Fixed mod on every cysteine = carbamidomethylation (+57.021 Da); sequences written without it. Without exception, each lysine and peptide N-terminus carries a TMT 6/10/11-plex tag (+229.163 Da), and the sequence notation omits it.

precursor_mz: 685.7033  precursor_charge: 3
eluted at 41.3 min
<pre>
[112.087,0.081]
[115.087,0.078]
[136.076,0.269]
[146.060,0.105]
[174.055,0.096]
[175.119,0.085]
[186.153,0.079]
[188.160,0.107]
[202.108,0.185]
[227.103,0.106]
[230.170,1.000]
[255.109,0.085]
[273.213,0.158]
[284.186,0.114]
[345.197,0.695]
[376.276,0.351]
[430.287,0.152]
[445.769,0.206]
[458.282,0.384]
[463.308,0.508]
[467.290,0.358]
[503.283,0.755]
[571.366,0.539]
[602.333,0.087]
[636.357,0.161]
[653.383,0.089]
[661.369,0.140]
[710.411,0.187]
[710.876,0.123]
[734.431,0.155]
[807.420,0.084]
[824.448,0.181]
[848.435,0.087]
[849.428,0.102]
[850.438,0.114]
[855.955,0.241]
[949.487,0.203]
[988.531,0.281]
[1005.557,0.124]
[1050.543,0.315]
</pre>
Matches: {"DILYRDPENGW[+3.9949]SK": 0.90}
Mods: oxidation to kynurenine on W11
Calculated mass: 2054.0838 Da
Precursor error: +2.1 ppm
Share of listed intensity explained: 75%
Backbone bonds with an ion: 11 of 12
Protein: Kelch-like protein 31 (Klhl31, Q8BWA5)
Location: 335-347
Precursor neutral mass: 2054.088 Da
Order not shown by the fragments: P7-E8
Interpreted peaks:
<pre>
[112.087,0.081] <immonium R-17>
[115.087,0.078] <?>
[136.076,0.269] <immonium Y>
[146.060,0.105] <?>
[174.055,0.096] <?>
[175.119,0.085] <?>
[186.153,0.079] <?>
[188.160,0.107] <?>
[202.108,0.185] <?>
[227.103,0.106] <PE internal>
[230.170,1.000] <tag ion>
[255.109,0.085] <?>
[273.213,0.158] <?>
[284.186,0.114] <?>
[345.197,0.695] <b1>
[376.276,0.351] <y1>
[430.287,0.152] <a2>
[445.769,0.206] <b5^2>
[458.282,0.384] <b2>
[463.308,0.508] <y2>
[467.290,0.358] <?>
[503.283,0.755] <b6^2>
[571.366,0.539] <b3>
[602.333,0.087] <?>
[636.357,0.161] <y3-17>
[653.383,0.089] <y3>
[661.369,0.140] <?>
[710.411,0.187] <y4>
[710.876,0.123] <?>
[734.431,0.155] <b4>
[807.420,0.084] <y5-17>
[824.448,0.181] <y5>
[848.435,0.087] <?>
[849.428,0.102] <?>
[850.438,0.114] <?>
[855.955,0.241] <y12^2>
[949.487,0.203] <?>
[988.531,0.281] <b6-17>
[1005.557,0.124] <b6>
[1050.543,0.315] <y7>
</pre>

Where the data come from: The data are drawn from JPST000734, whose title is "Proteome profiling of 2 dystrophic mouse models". The biological material was derived from Mus musculus. Digestion protease: trypsin. Instrument: Q Exactive (fragmentation by HCD).